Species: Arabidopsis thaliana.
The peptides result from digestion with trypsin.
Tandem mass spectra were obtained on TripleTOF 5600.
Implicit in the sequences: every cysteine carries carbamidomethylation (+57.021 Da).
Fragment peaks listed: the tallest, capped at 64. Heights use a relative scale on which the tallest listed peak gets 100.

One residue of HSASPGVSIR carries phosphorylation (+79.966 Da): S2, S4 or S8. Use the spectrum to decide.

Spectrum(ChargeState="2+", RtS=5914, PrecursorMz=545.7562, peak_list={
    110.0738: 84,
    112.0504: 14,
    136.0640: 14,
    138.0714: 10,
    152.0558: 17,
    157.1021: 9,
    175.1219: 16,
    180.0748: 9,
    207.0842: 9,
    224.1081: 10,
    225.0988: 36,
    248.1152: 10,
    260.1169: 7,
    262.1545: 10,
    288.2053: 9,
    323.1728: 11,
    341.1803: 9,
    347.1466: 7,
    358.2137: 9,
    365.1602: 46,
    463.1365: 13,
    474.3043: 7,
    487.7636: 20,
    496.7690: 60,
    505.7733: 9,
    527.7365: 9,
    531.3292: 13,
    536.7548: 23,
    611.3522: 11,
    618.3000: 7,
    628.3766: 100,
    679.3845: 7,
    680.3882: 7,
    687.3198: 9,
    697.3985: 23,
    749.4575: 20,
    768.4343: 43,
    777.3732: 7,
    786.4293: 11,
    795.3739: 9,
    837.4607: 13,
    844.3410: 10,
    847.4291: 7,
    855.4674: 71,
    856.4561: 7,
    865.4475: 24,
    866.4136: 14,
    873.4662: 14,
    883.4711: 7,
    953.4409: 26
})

b2 at 225.0988, y7 at 795.3739 and y8 at 866.4136 can be matched with the modification on S4, but not with it on S2. The fragment evidence, b4 at 463.1365, y5 at 531.3292 and y6 at 628.3766, agrees with S4 but not with S8. The site turns out to be S4: HSAS(ph)PGVSIR.

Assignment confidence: near certain, 99%
Labelled peaks: 110.0738 [H immonium], 175.1219 [y1], 207.0842 [b2-H2O], 225.0988 [b2], 260.1169 [b6-H3PO4++], 288.2053 [y2], 341.1803 [int(PGVS)], 358.2137 [y3-NH3], 365.1602 [b4-H3PO4], 463.1365 [b4], 474.3043 [y4], 496.7690 [precursor-H3PO4++], 531.3292 [y5], 536.7548 [precursor-H2O++], 611.3522 [y6-NH3], 618.3000 [b7-H3PO4], 628.3766 [y6], 697.3985 [y7-H3PO4], 768.4343 [y8-H3PO4], 777.3732 [y7-H2O], 795.3739 [y7], 855.4674 [y9-H3PO4], 866.4136 [y8], 953.4409 [y9]